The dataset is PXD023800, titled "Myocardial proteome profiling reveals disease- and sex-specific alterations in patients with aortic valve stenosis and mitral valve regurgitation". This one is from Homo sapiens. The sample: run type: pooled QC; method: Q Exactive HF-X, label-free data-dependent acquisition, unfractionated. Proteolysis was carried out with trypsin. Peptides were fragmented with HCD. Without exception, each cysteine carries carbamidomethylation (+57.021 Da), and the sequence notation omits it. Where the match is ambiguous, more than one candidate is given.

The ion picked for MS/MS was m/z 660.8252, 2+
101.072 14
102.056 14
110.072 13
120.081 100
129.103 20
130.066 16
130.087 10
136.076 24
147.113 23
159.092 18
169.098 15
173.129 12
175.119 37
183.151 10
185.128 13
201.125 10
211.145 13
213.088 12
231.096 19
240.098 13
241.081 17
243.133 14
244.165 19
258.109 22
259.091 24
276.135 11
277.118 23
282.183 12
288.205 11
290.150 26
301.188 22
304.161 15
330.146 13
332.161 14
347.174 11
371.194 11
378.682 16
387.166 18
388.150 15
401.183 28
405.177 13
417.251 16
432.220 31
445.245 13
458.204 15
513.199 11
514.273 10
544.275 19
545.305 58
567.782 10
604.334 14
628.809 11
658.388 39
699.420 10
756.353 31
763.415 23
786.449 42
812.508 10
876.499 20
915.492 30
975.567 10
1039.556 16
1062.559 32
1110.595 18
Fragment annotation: {"101.072": "imm(Q)", "102.056": "a1", "120.081": "imm(F)", "175.119": "y1", "231.096": "a2", "241.081": "b2-H2O", "259.091": "b2", "304.161": "y2", "371.194": "int. EQI", "387.166": "int. FEQ-H2O", "388.150": "b3-H2O", "405.177": "int. FEQ", "432.220": "y3", "545.305": "y4", "658.388": "y5", "786.449": "y6", "915.492": "y7", "1062.559": "y8"}
Assignment: EEFEQILQER
Confidence: 0.99
PTMs: none
Chemical formula: C57H89N15O21
Mass error: +0.1 ppm
Intensity explained: 42%
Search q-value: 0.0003
Organism: Homo sapiens
Observed mass: 1319.636 Da
Probably co-isolated: LPAYLTIQM[Oxidation]VR, charge 2, m/z 660.87; its peaks: b2 211.145, b3 282.183, b4 445.245, y6 763.415, y7 876.499, y8 1039.556, y9 1110.595